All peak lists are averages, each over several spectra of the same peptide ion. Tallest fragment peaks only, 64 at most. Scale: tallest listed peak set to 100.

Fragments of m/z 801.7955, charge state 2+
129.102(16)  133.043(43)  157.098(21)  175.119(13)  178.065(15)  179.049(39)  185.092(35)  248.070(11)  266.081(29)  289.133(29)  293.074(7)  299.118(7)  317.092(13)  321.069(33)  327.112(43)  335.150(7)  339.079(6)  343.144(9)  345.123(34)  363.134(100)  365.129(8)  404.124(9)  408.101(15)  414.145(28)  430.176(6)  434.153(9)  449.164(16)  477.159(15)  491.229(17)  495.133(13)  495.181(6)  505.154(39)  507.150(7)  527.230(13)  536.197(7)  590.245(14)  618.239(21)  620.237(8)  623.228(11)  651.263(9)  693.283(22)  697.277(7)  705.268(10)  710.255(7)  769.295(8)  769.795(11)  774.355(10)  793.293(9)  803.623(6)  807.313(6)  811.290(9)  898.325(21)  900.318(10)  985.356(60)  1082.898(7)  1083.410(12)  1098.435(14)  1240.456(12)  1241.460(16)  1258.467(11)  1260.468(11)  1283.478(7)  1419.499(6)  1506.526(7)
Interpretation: PSC[+57.0215]C[+57.0215]ISSC[+57.0215]C[+57.0215]KPSC[+57.0215]
Probability correct: 99%
Modifications: carbamidomethylation on C3, carbamidomethylation on C4, carbamidomethylation on C8, carbamidomethylation on C9 and carbamidomethylation on C13; Molecular formula: C59H99N19O23S5; Bonds covered: 11 of 12; Order not shown by the fragments: P1-S2
Fragment matches: 363.134 = y3, 985.356 = y8, 133.043 = C(cam) immonium, 327.112 = b3-H2O, 179.049 = y1, 505.154 = b4, 185.092 = b2, 345.123 = b3, 321.069 = internal-C[+57.0215]C[+57.0215], 266.081 = y2, 289.133 = internal-C[+57.0215]K, 618.239 = b5, 157.098 = a2, 898.325 = y7, 491.229 = y4, 1241.460 = b10 iso1, 449.164 = internal-C[+57.0215]C[+57.0215]K, 408.101 = internal-SC[+57.0215]C[+57.0215], 477.159 = a4, 1098.435 = y9, 590.245 = a5, 495.133 = internal-SSC[+57.0215]C[+57.0215], 1240.456 = b10, 1258.467 = y10, 248.070 = y2-H2O, 705.268 = b6, 811.290 = y6, 434.153 = internal-C[+57.0215]C[+57.0215]I, 651.263 = y5, 536.197 = internal-SC[+57.0215]C[+57.0215]K, 293.074 = internal-C[+57.0215]C[+57.0215]-CO

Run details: Taxonomy: Homo sapiens. Method used for fragmentation: HCD.